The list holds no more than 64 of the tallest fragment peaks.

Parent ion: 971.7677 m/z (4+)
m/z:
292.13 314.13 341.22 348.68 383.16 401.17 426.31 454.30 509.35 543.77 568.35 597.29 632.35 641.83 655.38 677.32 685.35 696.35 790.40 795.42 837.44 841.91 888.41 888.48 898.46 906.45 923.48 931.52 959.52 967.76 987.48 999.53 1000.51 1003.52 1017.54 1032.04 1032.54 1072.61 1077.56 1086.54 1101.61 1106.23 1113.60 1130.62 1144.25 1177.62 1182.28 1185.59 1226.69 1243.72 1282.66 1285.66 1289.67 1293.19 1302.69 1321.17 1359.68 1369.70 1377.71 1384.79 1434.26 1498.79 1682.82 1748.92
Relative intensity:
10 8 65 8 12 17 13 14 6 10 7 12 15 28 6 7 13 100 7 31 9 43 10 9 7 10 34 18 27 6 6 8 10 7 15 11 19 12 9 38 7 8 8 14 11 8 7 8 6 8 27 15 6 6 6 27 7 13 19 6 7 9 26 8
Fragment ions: 292.13 -> internal-YQ, 314.13 -> internal-PTD, 341.22 -> b3, 348.68 -> y6++, 401.17 -> internal-PTDS, 426.31 -> a4, 454.30 -> b4, 543.77 -> y9++, 568.35 -> b5, 597.29 -> internal-PTDSPV, 632.35 -> y6-CH4SO, 641.83 -> y11++, 655.38 -> b6, 685.35 -> y12++, 696.35 -> y6, 795.42 -> y7, 841.91 -> y15++, 898.46 -> y16++, 906.45 -> y8-NH3, 923.48 -> y8, 999.53 -> b9-H2O, 1000.51 -> b9-NH3, 1003.52 -> y18++, 1017.54 -> b9, 1032.04 -> y19++, 1032.54 -> y19++ 13C, 1086.54 -> y9, 1101.61 -> b20++, 1106.23 -> y30+++, 1113.60 -> b10-NH3, 1130.62 -> b10, 1144.25 -> y31+++, 1177.62 -> y21++, 1226.69 -> b11-NH3, 1282.66 -> y11, 1285.66 -> y23++, 1293.19 -> b24-NH3++, 1321.17 -> y24++, 1369.70 -> y12, 1377.71 -> y25++, 1434.26 -> y26++, 1682.82 -> y15
Top candidate: LLNLNSYAQLIATDYKGPLLPTDSPVYQVPM[+15.9949]AHPK
Match confidence: 99%
Elemental formula: C178H279N43O52S; Theoretical neutral mass: 3883.0230 Da; Precursor error: +4.8 ppm; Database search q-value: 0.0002; Source protein: GH07286p (Dmel\CG13850, Q9VD14); Precursor neutral mass: 3883.042 Da

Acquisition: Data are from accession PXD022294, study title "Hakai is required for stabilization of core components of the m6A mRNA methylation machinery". Derived from Drosophila melanogaster. Sample details: strain: S2R+; material: cells; silac mix: Hakai knockdown (heavy) vs lacZ control knockdown (light), forward. Peptides were produced with trypsin as the protease. Instrument = Q Exactive Plus; fragmentation = HCD.